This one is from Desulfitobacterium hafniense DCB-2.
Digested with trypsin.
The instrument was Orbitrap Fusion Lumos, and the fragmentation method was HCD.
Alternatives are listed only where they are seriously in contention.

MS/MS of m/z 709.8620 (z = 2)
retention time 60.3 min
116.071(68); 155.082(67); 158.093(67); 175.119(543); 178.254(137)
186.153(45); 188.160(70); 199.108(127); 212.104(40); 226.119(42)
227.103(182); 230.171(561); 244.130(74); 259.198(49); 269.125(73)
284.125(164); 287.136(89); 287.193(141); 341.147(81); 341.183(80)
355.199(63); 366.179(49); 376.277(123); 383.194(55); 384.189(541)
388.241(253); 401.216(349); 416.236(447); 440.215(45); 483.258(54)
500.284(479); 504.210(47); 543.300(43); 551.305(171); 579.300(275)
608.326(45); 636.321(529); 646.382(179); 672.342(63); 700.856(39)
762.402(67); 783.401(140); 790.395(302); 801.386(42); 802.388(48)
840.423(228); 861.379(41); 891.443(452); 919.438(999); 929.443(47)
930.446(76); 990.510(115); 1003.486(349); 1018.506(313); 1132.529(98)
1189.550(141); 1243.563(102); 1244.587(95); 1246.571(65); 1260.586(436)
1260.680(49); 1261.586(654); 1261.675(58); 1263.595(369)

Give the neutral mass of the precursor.
The expression (m/z − 1.00728) × 2 evaluates to 1417.709 Da.

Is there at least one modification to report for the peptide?
Yes, the peptide is modified: a TMT 6/10/11-plex tag on the N-terminus.

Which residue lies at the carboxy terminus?
Residue: arginine (R).

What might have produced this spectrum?
1. (+229.16)-GEYGPGEVPER (high, 99%)

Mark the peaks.
919.438 b_7; 230.171 cleaved tag; 175.119 y_1; 384.189 y_3-NH3; 636.321 b_4; 500.284 y_4; 891.443 a_7; 416.236 b_2; 1003.486 y_9; 401.216 y_3; 1018.506 b_8; 790.395 b_6; 579.300 b_3; 388.241 a_2; 840.423 y_8; 227.103 internal PE; 551.305 a_3; 284.125 internal PGE; 287.193 b_1; 783.401 y_7; 199.108 internal PE-CO; 990.510 a_8; 1132.529 y_10; 287.136 y_2-NH3; 341.147 internal GPGE; 155.082 internal GP; 158.093 y_1-NH3; 762.402 a_6; 383.194 internal PGEV; 483.258 y_4-NH3; 259.198 a_1; 608.326 a_4; 212.104 internal GPG; 700.856 precursor-H2O²⁺

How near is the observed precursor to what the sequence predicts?
Computed m/z 709.8593, giving +3.8 ppm error.